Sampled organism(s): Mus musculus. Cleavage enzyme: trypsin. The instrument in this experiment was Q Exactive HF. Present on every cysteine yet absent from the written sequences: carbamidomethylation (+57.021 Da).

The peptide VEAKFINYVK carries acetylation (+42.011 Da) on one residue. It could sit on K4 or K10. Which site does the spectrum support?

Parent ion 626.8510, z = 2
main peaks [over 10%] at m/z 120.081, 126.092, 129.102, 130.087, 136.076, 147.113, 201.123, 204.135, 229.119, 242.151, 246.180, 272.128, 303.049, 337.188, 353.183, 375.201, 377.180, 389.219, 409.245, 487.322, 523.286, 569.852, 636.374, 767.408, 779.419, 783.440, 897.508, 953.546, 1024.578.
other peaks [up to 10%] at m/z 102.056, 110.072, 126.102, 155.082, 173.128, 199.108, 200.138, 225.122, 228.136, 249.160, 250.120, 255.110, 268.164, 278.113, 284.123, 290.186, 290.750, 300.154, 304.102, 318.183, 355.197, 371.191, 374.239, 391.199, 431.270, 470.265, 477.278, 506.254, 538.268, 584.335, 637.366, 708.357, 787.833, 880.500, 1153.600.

The peptide is VEAK[+42.0106]FINYVK, with the modification on K4. There is a fit between y4 at 523.286, y5 at 636.374 and y6 at 783.440 and K4, and none between y4 at 523.286, y5 at 636.374 and y6 at 783.440 and K10.

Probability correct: 99%
Ions assigned:
102.06  immonium E
120.08  immonium F
126.09  immonium K(ac)-NH3
129.10  y1-H2O
130.09  y1-NH3
136.08  immonium Y
147.11  y1
200.14  internal-IN-CO
201.12  a2
228.14  internal-IN
229.12  b2
242.15  internal-AK[+42.0106]
246.18  y2
250.12  internal-NY-CO
278.11  internal-NY
290.19  internal-K[+42.0106]F-CO
300.15  b3
318.18  internal-K[+42.0106]F
353.18  internal-EAK[+42.0106]-H2O
371.19  internal-EAK[+42.0106]
375.20  internal-FIN
377.18  internal-NYV
389.22  internal-AK[+42.0106]F
391.20  internal-INY
409.25  y3
470.27  b4
477.28  y7²⁺
506.25  y4-NH3
523.29  y4
538.27  internal-FINY
636.37  y5
783.44  y6
953.55  y7
1024.58  y8